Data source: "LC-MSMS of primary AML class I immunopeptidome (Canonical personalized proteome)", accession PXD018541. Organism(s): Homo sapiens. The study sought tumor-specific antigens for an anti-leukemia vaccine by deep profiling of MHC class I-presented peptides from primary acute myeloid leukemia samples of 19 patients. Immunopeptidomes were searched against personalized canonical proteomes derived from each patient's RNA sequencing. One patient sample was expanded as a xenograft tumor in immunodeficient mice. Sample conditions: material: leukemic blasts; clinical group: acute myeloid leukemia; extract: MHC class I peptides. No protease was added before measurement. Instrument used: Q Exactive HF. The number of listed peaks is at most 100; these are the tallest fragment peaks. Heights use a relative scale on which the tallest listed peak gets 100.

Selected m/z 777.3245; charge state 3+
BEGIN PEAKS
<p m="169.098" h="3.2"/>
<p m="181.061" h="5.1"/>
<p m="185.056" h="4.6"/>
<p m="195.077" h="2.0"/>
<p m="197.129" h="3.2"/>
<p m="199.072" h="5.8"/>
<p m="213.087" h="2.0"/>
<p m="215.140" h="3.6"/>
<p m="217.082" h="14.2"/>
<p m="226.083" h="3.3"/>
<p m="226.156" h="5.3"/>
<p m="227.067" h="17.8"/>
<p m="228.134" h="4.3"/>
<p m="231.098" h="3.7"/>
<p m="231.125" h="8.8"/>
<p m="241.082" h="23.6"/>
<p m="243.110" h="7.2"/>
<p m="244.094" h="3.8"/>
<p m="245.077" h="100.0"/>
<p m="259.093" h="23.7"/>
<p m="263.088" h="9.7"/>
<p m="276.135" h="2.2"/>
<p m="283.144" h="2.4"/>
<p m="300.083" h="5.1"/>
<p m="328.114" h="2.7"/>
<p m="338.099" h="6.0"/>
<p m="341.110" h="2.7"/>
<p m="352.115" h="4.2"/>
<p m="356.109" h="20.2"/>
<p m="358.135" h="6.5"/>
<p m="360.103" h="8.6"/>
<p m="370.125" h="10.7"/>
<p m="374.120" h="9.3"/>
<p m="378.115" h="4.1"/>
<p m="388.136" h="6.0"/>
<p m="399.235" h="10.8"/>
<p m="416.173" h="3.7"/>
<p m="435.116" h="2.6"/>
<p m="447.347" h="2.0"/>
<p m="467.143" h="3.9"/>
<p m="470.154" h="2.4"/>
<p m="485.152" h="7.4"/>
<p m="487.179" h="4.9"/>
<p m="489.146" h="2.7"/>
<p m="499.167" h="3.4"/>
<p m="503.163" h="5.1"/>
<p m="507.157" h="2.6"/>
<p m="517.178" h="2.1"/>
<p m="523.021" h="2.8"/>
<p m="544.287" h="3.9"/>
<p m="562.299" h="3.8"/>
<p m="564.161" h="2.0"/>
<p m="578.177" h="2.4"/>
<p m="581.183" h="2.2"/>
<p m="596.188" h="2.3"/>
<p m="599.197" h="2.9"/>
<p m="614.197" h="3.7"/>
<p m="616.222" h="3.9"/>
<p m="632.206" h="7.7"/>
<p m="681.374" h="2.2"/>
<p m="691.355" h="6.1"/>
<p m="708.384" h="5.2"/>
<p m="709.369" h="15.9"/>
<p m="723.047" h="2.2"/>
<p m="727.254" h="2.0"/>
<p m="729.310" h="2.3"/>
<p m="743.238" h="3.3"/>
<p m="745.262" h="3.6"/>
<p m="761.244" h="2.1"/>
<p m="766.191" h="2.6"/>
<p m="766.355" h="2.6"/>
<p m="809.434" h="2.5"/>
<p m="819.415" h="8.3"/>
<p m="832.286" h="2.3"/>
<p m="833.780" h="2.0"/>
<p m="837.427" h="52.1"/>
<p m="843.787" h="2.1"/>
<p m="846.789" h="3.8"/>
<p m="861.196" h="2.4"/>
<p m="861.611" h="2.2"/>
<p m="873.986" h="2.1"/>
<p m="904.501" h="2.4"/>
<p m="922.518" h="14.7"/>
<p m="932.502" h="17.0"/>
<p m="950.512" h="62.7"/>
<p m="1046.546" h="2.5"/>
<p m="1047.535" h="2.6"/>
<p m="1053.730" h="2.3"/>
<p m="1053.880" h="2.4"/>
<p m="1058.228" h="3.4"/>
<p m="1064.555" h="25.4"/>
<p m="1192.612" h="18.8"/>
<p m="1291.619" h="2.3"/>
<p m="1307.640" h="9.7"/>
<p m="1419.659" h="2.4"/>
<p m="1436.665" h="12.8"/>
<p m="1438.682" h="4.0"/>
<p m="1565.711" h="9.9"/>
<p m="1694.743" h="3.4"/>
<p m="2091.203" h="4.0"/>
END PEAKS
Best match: ELRYFQINQDEEEEEDED
Match confidence: confident, 99%
Chemical formula: C97H140N24O43; Intensity explained: 68%; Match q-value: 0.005
Annotation: y2 = 263.09, y3 = 378.12, y4 = 507.16, b3 = 399.24, b4 = 562.30, b5 = 709.37, b6 = 837.43, b7 = 950.51, b8 = 1064.56, b9 = 1192.61, b10 = 1307.64, y2-H2O = 245.08, y3-H2O = 360.10, y4-H2O = 489.15, b4-H2O = 544.29, b5-H2O = 691.36, b6-H2O = 819.42, b7-H2O = 932.50, b8-H2O = 1046.55, b8-NH3 = 1047.54, b11-NH3 = 1419.66, a2 = 215.14, a5 = 681.37, a6 = 809.43, a7 = 922.52, internal IN = 228.13, internal EE-CO = 231.10, internal EE-H2O = 241.08, internal NQ = 243.11, internal QD = 244.09, internal EE = 259.09, internal FQ = 276.14, internal DEE-H2O = 356.11, internal NQD = 358.14, internal EEE-H2O = 370.13, internal DEE = 374.12, internal EEE = 388.14, internal NQDE = 487.18, internal DEEE = 503.16, internal EEEE = 517.18